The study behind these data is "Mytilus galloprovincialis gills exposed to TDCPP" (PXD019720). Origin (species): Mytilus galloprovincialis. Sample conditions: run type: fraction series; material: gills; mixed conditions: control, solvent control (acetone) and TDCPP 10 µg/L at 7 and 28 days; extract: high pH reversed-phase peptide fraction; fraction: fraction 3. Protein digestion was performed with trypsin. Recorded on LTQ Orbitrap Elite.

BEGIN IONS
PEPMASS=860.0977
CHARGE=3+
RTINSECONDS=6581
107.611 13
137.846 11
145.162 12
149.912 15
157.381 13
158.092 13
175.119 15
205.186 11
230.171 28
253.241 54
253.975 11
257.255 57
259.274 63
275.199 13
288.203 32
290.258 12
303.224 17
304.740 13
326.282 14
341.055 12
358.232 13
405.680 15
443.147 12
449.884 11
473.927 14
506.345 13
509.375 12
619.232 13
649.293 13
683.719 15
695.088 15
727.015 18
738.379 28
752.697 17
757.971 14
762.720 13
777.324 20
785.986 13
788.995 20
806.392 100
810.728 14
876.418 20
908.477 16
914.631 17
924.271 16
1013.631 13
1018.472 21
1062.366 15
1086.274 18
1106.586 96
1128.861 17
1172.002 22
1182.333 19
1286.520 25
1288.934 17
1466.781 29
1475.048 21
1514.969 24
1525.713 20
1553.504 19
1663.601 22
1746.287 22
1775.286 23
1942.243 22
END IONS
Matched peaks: y(1)-NH3 at 158.092, y(1) at 175.119, tag ion at 230.171, y(2) at 288.203, a(1) at 303.224, y(6) at 738.379, b(5) at 806.392, y(8) at 908.477, b(7) at 1018.472, y(10) at 1106.586
Proposed peptide: [+229.1629]-TVC[+57.0215]TDPDGSGPRPTGISYAELR (prob. 0.90)
Chemical formula: C106[13C]4H177N30[15N]O38S
Calculated mass: 2577.2696 Da
Explained intensity: 27%
From protein: E3 ubiquitin-protein ligase CBL (MGAL_10B064569, A0A8B6DER6)
Observed mass: 2577.271 Da